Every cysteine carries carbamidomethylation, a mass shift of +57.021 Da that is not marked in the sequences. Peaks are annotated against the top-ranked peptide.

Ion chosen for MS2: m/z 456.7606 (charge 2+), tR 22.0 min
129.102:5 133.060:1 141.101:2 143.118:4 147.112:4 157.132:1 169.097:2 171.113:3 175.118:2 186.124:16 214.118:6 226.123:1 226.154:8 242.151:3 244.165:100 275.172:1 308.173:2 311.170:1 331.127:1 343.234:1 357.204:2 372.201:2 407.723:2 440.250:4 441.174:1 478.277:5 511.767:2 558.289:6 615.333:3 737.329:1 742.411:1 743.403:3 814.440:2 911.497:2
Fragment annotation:
- y1, 147.112
- y2, 275.172
- y5, 558.289
- y7, 742.411
- b2, 171.113
- b3, 242.151
- y1-H2O, 129.102
- a2, 143.118
First choice: AVAIPADQK, 90%
Modified residues: none
Calculated monoisotopic mass: 911.5076 Da
Backbone bonds with an ion: 5 of 8
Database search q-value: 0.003
Protein match: Cell division protein FtsA (ftsA, Q5ZSA9)
Organism: Legionella pneumophila
Stretches of unproven order: A1-V2, P5-D7

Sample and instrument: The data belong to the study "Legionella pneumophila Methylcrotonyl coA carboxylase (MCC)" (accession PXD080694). Species in the dataset: Legionella pneumophila subsp. pneumophila and Legionella pneumophila subsp. pneumophila str. Philadelphia 1. Experimental condition: strain: Philadelphia 1 (ATCC 33152); extract: StrepXT affinity purification, SDS-PAGE gel band. The digestion used trypsin. Acquired on Orbitrap Exploris 240.